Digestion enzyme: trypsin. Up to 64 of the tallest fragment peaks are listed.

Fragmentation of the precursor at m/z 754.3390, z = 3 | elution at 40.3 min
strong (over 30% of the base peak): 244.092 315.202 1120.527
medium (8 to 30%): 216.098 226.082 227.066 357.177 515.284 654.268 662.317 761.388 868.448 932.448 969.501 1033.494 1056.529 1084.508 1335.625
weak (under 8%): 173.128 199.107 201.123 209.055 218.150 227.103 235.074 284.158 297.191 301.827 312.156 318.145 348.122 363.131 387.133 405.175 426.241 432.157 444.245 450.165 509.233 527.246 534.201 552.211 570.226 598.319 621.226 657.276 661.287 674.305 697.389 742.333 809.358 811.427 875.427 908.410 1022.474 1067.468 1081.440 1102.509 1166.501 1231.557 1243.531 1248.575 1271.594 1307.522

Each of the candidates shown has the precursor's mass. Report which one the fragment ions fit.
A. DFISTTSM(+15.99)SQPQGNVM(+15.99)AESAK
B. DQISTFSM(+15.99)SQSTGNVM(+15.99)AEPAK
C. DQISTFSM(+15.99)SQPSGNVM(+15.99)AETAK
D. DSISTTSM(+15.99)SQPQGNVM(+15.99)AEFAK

B fits best. Ion types: b and y; matched: 1 for A, 14 for B, 6 for C and 2 for D.

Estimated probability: 0.99
Fragment assignments: b2 at 244.092, y3 at 315.202, y11 at 1120.527, y9 at 932.448, y10 at 1033.494, y11-CH4SO at 1056.529, y6 at 662.317, b3 at 357.177, b2-NH3 at 227.066, y9-CH4SO at 868.448, y13 at 1335.625, a2 at 216.098, y5 at 515.284, y10-CH4SO at 969.501, b2-H2O at 226.082, y7 at 761.388, y8 at 875.427, y6-CH4SO at 598.319, b6-H2O at 674.305, SM(+15.99) internal at 235.074, y2 at 218.150, VM(+15.99)A internal at 318.145, y2-NH3 at 201.123, SM(+15.99)SQ internal at 450.165, y12-NH3 at 1231.557, EP internal at 227.103, y11-H2O at 1102.509, y12 at 1248.575, y7-CH4SO at 697.389, b5-H2O at 527.246, y4 at 444.245, y8-CH4SO at 811.427, M(+15.99)SQ internal at 363.131, EP-CO internal at 199.107, M(+15.99)AE internal at 348.122, y3-H2O at 297.191